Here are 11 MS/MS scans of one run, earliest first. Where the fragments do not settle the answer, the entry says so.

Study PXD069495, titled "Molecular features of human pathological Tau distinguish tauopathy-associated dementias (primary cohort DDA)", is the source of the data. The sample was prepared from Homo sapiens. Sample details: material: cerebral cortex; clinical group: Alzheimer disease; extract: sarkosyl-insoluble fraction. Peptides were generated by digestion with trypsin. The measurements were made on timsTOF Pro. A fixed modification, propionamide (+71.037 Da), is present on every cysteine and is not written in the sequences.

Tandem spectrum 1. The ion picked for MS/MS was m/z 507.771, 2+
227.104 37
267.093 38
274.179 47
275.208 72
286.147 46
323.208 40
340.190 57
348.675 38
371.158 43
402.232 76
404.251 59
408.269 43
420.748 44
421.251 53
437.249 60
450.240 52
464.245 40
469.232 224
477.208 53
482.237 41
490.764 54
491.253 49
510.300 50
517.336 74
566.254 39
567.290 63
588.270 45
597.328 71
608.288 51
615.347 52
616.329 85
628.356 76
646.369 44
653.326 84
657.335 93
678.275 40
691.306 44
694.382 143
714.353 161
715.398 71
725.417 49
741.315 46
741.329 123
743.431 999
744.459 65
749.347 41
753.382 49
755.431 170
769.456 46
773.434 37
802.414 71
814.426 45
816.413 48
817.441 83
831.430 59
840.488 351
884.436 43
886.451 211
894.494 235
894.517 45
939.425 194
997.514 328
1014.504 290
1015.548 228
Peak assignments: 743.431 -> y6 | 840.488 -> y7 | 469.232 -> int. PELE | 694.382 -> int. PPELEK | 517.336 -> y4 | 275.208 -> y2 | 597.328 -> int. PELEK | 404.251 -> y3 | 340.190 -> int. PEL | 725.417 -> y6-H2O | 420.748 -> y7 2+
Peptide matches: {"CPPELEKK": 0.99}
Mods: only the fixed ones
Matched intensity: 33%
Bond coverage: 5 of 7
Source protein: IgGFc-binding protein (FCGBP, Q9Y6R7)
Species: Homo sapiens

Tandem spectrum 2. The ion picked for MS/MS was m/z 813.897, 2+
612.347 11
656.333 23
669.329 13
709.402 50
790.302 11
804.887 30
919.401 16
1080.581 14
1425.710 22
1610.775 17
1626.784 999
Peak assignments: 1626.784 -> precursor | 709.402 -> y7 | 804.887 -> precursor-H2O 2+ | 656.333 -> y14 2+ | 1425.710 -> y16 | 1080.581 -> y11 | 612.347 -> y6 | 790.302 -> b11
Peptide matches: {"GGSGGSGSGGEKPSGPVPR": 0.90}
Mods: none
Matched intensity: 96%
Bond coverage: 6 of 18
Source protein: Dystrophia myotonica WD repeat-containing protein (DMWD, Q09019)
Species: Homo sapiens

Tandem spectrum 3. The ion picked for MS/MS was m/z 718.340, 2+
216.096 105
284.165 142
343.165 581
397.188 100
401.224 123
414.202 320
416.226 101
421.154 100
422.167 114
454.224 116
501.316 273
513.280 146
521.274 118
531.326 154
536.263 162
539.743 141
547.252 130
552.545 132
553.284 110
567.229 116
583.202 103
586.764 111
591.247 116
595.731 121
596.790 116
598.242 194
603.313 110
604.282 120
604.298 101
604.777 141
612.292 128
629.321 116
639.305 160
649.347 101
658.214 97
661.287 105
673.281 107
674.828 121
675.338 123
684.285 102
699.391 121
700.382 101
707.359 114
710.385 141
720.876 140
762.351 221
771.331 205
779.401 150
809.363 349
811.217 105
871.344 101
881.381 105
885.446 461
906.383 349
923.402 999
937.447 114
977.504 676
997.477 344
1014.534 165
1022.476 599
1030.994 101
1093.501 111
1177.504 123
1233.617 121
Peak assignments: 923.402 -> y7 | 1022.476 -> y8 | 343.165 -> b3 | 809.363 -> y6 | 906.383 -> y7-NH3 | 414.202 -> b4 | 547.252 -> y9 2+ | 604.282 -> y10 2+ | 521.274 -> y4 | 1093.501 -> y9
Peptide matches: {"EVNAVNCNTSWK": 0.99}
Mods: only the fixed ones
Matched intensity: 31%
Bond coverage: 6 of 11
Source protein: Inositol 1,4,5-trisphosphate-gated calcium channel ITPR2 (ITPR2, Q14571)
Species: Homo sapiens

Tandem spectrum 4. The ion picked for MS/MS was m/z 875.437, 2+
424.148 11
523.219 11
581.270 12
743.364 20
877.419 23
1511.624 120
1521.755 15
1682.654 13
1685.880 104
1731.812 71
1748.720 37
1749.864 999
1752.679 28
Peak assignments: 1749.864 -> precursor | 1521.755 -> y13
Peptide matches: {"VEVDM(+15.99)EKAESLQVTR": 0.60, "something else": 0.40}

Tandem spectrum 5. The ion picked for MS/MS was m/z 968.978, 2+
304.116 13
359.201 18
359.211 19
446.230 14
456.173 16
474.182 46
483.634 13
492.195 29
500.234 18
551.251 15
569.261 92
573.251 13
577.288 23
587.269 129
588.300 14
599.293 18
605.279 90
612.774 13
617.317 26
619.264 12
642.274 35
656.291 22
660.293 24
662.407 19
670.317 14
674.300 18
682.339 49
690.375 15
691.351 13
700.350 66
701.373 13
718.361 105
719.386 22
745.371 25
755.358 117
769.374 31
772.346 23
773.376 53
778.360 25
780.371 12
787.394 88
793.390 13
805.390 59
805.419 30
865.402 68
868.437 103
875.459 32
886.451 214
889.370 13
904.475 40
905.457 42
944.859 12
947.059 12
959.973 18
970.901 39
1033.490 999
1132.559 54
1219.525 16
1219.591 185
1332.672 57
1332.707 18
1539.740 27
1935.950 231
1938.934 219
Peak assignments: 1033.490 -> y11 | 886.451 -> b9-H2O | 1219.591 -> y13 | 587.269 -> b6-H2O | 718.361 -> b7 | 605.279 -> b6 | 787.394 -> b8-H2O | 865.402 -> y9 | 700.350 -> b7-H2O | 805.390 -> b8 | 1332.672 -> y14 | 1132.559 -> y12 | 474.182 -> b5-H2O | 904.475 -> b9 | 492.195 -> b5 | 778.360 -> y8 | 674.300 -> y7-NH3 | 959.973 -> precursor-H2O 2+ | 359.201 -> y3 | 446.230 -> y4 | 304.116 -> int. SSE
Peptide matches: {"TSSESIISVPASSTSGSPSR": 0.90}
Mods: none
Matched intensity: 59%
Bond coverage: 9 of 19
Source protein: Actin-binding LIM protein 2 (ABLIM2, Q6H8Q1)
Species: Homo sapiens

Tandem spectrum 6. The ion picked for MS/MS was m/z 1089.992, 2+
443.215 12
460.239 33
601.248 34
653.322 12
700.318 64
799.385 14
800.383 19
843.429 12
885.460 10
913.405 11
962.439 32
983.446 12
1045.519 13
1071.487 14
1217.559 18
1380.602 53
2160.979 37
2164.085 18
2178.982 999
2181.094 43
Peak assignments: 2178.982 -> precursor | 700.318 -> b6 | 1380.602 -> y12 | 601.248 -> b5 | 460.239 -> y4 | 962.439 -> b8 | 1217.559 -> y11 | 799.385 -> b7 | 443.215 -> y4-NH3 | 983.446 -> y9
Peptide matches: {"DEVQEVVYFSAADHEPESK": 0.90}
Mods: none
Matched intensity: 87%
Bond coverage: 6 of 18
Source protein: Secernin-1 (SCRN1, Q12765)
Species: Homo sapiens

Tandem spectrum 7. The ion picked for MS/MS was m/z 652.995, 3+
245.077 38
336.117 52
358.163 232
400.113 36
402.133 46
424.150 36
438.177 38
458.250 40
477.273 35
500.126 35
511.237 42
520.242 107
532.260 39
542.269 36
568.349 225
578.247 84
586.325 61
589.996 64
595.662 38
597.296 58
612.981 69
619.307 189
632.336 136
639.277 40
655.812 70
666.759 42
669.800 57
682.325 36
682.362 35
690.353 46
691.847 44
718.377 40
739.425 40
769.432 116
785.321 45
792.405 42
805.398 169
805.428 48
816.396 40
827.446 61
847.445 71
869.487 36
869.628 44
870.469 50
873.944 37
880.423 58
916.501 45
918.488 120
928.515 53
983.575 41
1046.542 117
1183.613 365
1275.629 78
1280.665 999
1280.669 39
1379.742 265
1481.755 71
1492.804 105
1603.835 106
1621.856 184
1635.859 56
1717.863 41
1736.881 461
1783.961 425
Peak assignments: 1280.665 -> y11 | 1736.881 -> y15 | 1183.613 -> y10 | 1379.742 -> y12 | 358.163 -> int. DEL | 619.307 -> y5 | 1621.856 -> y14 | 805.398 -> y7 | 918.488 -> y8 | 1046.542 -> y9 | 520.242 -> y4 | 1603.835 -> y14-H2O | 1492.804 -> y13 | 578.247 -> b5 | 336.117 -> b3 | 511.237 -> b9-H2O 2+ | 718.377 -> y6 | 245.077 -> int. DE
Peptide matches: {"GYDELVPHQISVVSEER": 0.99}
Mods: none
Matched intensity: 56%
Bond coverage: 12 of 16
Source protein: Glycogen debranching enzyme (AGL, P35573)
Species: Homo sapiens

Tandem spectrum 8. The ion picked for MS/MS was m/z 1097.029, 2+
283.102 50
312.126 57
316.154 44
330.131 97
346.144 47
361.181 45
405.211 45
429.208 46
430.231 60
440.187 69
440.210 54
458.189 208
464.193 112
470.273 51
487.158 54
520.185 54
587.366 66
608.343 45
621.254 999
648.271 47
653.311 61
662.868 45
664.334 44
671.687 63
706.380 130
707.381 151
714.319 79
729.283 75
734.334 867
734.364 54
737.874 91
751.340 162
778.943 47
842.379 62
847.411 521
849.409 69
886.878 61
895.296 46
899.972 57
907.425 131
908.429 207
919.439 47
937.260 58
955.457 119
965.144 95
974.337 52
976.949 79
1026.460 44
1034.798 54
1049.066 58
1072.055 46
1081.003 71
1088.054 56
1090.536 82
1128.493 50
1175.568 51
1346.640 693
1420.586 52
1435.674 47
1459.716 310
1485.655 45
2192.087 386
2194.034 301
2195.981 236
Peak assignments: 621.254 -> b5 | 734.334 -> b6 | 1346.640 -> y12 | 847.411 -> b7 | 1459.716 -> y13 | 458.189 -> b4 | 751.340 -> y6 | 907.425 -> y8 | 464.193 -> y3 | 330.131 -> b3 | 405.211 -> int. QYI
Peptide matches: {"(+42.01)-ADTQYILPNDIGVSSLDCR": 0.90}
Mods: acetylation on the N-terminus
Matched intensity: 50%
Bond coverage: 8 of 18
Source protein: Dipeptidyl peptidase 3 (DPP3, Q9NY33)
Species: Homo sapiens

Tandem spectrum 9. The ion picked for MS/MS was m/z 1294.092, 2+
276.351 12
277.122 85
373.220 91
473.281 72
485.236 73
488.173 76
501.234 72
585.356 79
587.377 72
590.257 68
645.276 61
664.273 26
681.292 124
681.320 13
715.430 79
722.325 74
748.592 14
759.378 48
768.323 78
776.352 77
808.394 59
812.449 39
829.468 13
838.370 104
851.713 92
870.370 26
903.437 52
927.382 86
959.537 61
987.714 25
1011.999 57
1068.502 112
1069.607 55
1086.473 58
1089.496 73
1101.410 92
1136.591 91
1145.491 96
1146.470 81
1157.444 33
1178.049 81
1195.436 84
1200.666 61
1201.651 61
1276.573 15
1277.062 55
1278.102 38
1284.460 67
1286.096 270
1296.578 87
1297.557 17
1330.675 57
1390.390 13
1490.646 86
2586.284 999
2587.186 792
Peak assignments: 2587.186 -> precursor | 681.292 -> b6 | 715.430 -> y7 | 768.323 -> b7 | 587.377 -> y5 | 1200.666 -> y11 | 812.449 -> y8-NH3 | 1157.444 -> b10 | 829.468 -> y8
Peptide matches: {"SFDSMISTNCTEELENAGVEVLK": 0.90}
Mods: only the fixed ones
Matched intensity: 24%
Bond coverage: 7 of 22
Source protein: Glutathione reductase, mitochondrial (GSR, P00390)
Species: Homo sapiens

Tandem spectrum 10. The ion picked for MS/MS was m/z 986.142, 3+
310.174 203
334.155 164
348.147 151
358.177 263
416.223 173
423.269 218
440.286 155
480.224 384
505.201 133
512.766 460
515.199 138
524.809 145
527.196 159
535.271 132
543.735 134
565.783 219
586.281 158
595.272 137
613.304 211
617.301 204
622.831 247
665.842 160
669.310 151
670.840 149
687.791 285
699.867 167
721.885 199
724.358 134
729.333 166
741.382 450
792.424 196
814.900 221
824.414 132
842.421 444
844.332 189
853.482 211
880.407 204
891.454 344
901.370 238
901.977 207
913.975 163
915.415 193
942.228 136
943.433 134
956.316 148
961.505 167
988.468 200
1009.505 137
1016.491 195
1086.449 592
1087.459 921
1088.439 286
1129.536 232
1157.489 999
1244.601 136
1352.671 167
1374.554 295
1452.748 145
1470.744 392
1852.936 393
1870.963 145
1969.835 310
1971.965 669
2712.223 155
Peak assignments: 1157.489 -> y10 | 1086.449 -> y9 | 741.382 -> b7 | 842.421 -> b8 | 1852.936 -> b17-H2O | 1470.744 -> b13 | 480.224 -> y4 | 901.370 -> y7 | 1129.536 -> b10 | 310.174 -> b3-NH3 | 1016.491 -> b9 | 416.223 -> y4-CH4SO | 440.286 -> b4 | 2712.223 -> y24-NH3 | 1452.748 -> b13-H2O | 1870.963 -> b17 | 543.735 -> y9 2+ | 724.358 -> b7-NH3 | 824.414 -> b8-H2O
Peptide matches: {"QVVIDGETCLLDILDTAGQEEYSAM(+15.99)R": 0.90}
Mods: oxidation on M25
Matched intensity: 36%
Bond coverage: 10 of 25

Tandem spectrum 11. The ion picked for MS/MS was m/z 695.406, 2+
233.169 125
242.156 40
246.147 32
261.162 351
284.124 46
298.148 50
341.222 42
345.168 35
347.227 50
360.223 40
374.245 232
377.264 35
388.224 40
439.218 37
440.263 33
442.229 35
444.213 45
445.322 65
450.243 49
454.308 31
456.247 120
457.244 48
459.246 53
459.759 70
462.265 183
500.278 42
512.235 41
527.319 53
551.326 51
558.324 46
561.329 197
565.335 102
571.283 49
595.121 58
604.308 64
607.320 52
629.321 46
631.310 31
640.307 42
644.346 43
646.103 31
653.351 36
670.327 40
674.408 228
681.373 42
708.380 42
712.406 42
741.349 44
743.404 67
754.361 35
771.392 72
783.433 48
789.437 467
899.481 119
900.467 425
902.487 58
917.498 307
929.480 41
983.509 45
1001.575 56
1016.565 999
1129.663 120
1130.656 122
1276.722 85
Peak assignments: 1016.565 -> y9 | 789.437 -> y7 | 900.467 -> y8-NH3 | 261.162 -> b2 | 917.498 -> y8 | 374.245 -> b3 | 674.408 -> y6 | 561.329 -> y5 | 233.169 -> a2 | 456.247 -> int. LVQD | 1129.663 -> y10 | 899.481 -> y8-H2O | 565.335 -> y10 2+ | 1276.722 -> y11 | 459.246 -> y8 2+ | 347.227 -> y3 | 450.243 -> y8-H2O 2+ | 341.222 -> int. LVQ | 500.278 -> y9-NH3 2+
Peptide matches: {"LFLVQDLVDSLK": 0.99}
Mods: none
Matched intensity: 64%
Bond coverage: 8 of 11
Source protein: Reticulon-1 (RTN1, Q16799)
Species: Homo sapiens